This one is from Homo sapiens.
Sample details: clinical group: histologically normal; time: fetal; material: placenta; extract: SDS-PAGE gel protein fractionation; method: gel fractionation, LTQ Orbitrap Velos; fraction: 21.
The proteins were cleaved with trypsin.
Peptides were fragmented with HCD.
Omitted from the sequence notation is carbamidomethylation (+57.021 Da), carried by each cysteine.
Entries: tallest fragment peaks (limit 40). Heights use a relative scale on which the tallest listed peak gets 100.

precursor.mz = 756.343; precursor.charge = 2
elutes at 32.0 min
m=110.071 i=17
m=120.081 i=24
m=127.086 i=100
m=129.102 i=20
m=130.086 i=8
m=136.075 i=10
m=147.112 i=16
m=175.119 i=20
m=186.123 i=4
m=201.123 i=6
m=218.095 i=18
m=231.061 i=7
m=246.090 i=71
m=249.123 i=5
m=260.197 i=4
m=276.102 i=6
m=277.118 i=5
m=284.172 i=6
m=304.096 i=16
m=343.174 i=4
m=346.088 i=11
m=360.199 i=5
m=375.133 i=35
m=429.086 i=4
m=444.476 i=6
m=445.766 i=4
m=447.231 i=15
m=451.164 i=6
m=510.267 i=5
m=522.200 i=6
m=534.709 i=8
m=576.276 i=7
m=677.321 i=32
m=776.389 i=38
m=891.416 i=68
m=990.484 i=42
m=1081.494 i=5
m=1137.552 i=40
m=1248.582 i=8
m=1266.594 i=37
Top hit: [+43.0058]-AMEFVDVTESNAR
Match probability: 0.99
Chemical formula: C62H98N18O24S
Theoretical neutral mass: 1510.6722 Da
Intensity explained: 65%
From protein: Glutamine amidotransferase-like class 1 domain-containing protein 1 (GATD1, Q8NB37)
Location: 50-62
Species: Homo sapiens
Order not fixed by the main ion series: A1-M2, N11-A12
Peak assignments: [(175.12, "y1"), (360.20, "y3"), (447.23, "y4"), (576.28, "y5"), (677.32, "y6"), (776.39, "y7"), (891.42, "y8"), (990.48, "y9"), (1137.55, "y10"), (1266.59, "y11"), (246.09, "b2"), (375.13, "b3"), (522.20, "b4"), (343.17, "y3-NH3"), (1248.58, "y11-H2O"), (218.10, "a2"), (201.12, "internal VT"), (249.12, "internal EF-CO"), (277.12, "internal EF"), (120.08, "immonium F")]